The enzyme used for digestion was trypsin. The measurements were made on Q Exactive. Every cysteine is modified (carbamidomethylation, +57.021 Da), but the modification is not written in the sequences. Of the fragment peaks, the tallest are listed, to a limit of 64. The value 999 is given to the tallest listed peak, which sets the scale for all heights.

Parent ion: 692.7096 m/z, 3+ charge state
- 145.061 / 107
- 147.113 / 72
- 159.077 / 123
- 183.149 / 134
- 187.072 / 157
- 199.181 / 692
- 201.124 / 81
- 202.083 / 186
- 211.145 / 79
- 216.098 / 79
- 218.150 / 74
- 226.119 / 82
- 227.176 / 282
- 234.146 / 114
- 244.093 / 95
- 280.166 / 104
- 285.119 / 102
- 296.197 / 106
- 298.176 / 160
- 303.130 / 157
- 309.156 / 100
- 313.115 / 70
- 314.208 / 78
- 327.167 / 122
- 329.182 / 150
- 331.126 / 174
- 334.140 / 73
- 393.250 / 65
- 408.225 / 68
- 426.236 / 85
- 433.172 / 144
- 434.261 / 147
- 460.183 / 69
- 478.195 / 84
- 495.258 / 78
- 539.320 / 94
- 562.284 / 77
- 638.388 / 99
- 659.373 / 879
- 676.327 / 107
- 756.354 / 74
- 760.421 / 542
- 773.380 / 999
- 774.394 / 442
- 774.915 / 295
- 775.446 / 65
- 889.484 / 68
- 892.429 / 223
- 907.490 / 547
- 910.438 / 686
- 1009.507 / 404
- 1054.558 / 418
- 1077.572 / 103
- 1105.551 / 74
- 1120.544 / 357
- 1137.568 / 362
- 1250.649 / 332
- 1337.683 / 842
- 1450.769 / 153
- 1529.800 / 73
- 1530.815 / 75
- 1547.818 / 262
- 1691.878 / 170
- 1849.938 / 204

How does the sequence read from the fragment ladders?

The precursor ion at m/z 692.7096 carries charge 3+, so its neutral mass is 2075.107 Da.

Reading the y ions from the C-terminus, with water plus a proton (19.018) as the start:
y1 147.113: +128.095 = K
y2 218.150: +71.037 = A
y 562.284: +344.134 = an open gap
y 676.327: +114.043 = N
y 773.380: +97.053 = P
y 910.438: +137.058 = H
y 1009.507: +99.069 = V
y 1137.568: +128.061 = Q
y 1250.649: +113.081 = L/I
y 1337.683: +87.034 = S
y 1450.769: +113.086 = L/I
y 1547.818: +97.049 = P
y 1691.878: +144.060 = a gap consistent with G + S
y 1849.938: +158.060 = a gap consistent with A + S, or G + T
From the end of the y ladder to the whole peptide (MH+): 226.18 = perhaps L/I + L/I

b ladder, read from the N-terminal end, beginning with a proton (1.007):
b2 227.176: +226.169 = perhaps L/I + L/I
b3 314.208: +87.032 = S

From b 314.208, y 1691.878 and the neutral mass: 71.04 = A

So far the sequence reads [226.169 Da]SA[144.060 Da]PLSLQVHPN[344.134 Da]AK, with masses in place of the unread parts. Each L may be isoleucine.

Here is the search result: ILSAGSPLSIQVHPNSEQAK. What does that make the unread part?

The gap of 226.169 is IL, calculated 226.168.
The gap of 144.060 is GS, calculated 144.053.
The gap of 344.134 is SEQ, calculated 344.133.
The peptide's calculated mass is 2075.101 Da.

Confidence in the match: 99%
Annotated peaks: {"147.113": "y1 +K", "218.150": "y2 +A", "562.284": "y5 +SEQ", "676.327": "y6 +N", "773.380": "y7 +P", "910.438": "y8 +H", "1009.507": "y9 +V", "1137.568": "y10 +Q", "1250.649": "y11 +I", "1337.683": "y12 +S", "1450.769": "y13 +L", "1547.818": "y14 +P", "1691.878": "y16 +GS", "1849.938": "y18 +SA", "227.176": "b2 +IL", "314.208": "b3 +S", "201.124": "y2-17", "329.182": "y3-17", "756.354": "y7-17", "892.429": "y8-18", "1120.544": "y10-17", "1529.800": "y14-18", "296.197": "b3-18", "199.181": "a2", "159.077": "int. SA", "183.149": "int. PL-28", "211.145": "int. PL", "216.098": "int. SAG", "280.166": "int. SPL-18", "298.176": "int. SPL", "303.130": "int. SAGS", "539.320": "int. PLSIQ", "638.388": "int. PLSIQV", "1530.815": "y14-18 13C"}
Likely also present: SGGEFFTPQTVSK (2+), giving b2 145.061, b3 202.083, y2 234.146, b4 331.126, y4 434.261, b5 478.195, y6 659.373, y7 760.421, y8 907.490, y9 1054.558